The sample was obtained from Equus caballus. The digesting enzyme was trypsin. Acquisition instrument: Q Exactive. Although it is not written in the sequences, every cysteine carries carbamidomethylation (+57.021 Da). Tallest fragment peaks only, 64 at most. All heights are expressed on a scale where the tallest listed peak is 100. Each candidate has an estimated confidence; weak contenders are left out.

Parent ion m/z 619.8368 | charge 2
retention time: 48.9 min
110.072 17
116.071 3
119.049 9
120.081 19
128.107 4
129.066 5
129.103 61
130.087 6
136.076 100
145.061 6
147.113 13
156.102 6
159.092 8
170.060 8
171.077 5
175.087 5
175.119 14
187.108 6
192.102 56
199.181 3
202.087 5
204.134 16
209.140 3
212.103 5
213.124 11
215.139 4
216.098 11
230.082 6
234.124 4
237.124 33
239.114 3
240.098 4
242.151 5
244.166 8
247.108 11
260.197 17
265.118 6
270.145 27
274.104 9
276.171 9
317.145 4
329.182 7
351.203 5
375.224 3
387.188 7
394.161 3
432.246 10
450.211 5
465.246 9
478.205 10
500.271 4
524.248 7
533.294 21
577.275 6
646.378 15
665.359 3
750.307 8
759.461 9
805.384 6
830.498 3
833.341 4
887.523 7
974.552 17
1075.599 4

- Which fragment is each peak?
  136.08 imm(Y), 129.10 y1-18, 237.12 a2, 533.29 y5, 260.20 y2, 974.55 y10, 646.38 y6, 147.11 y1, 247.11 b2-18, 216.10 int SGA, 432.25 y4, 274.10 int TGD, 759.46 y7, 329.18 int SGAL, 387.19 int LTGD, 887.52 y9, 265.12 b2, 130.09 y1-17, 242.15 int GAL, 317.15 int TSGA, 1075.60 y11, 375.22 y3, 830.50 y8

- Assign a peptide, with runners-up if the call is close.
  #1 YTSGALLTGDLK 0.99